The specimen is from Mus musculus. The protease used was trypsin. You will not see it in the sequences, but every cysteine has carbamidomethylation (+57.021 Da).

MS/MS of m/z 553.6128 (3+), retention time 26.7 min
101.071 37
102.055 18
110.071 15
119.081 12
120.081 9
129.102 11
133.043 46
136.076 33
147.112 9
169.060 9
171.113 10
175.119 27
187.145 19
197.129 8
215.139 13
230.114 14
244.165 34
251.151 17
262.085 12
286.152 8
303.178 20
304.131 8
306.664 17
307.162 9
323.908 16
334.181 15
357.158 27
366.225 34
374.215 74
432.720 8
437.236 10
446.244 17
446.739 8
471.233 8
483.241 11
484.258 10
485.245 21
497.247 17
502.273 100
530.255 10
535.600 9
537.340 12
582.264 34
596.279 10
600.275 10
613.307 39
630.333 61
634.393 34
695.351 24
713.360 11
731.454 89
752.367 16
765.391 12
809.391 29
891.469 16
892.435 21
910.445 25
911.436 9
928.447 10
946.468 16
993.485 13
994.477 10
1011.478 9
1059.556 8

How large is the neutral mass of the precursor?
Computed: 1657.817 Da. Method: (m/z − 1.00728) × 3.

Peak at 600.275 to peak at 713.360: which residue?
The gap comes to 113.085. The residue that fits is leucine or isoleucine (L/I), residue mass 113.084.

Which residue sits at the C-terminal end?
It is arginine (R).

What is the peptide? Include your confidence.
EGYLHIGGTTQQAQR, firm

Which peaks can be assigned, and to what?
y1 +R = 175.119, y2 +Q = 303.178, y3 +A = 374.215, y4 +Q = 502.273, y5 +Q = 630.333, y9 = 946.468, y10 +I = 1059.556, y12^3 +LH = 437.236, y14^2 +GY = 765.391, b5 = 600.275, b6 +I = 713.360, b9 +GGT = 928.447, y2-NH3 = 286.152, y4-H2O = 484.258, y4-NH3 = 485.245, y5-NH3 = 613.307, b2-H2O = 169.060, b5-H2O = 582.264, b6-H2O = 695.351, b7-H2O = 752.367, b8-H2O = 809.391, b9-H2O = 910.445, b10-H2O = 1011.478, a1 = 102.055, int(IG) = 171.113, int(TQ) = 230.114, int(LH) = 251.151, int(GYLH) = 471.233, imm Q = 101.071, imm H = 110.071, imm Y = 136.076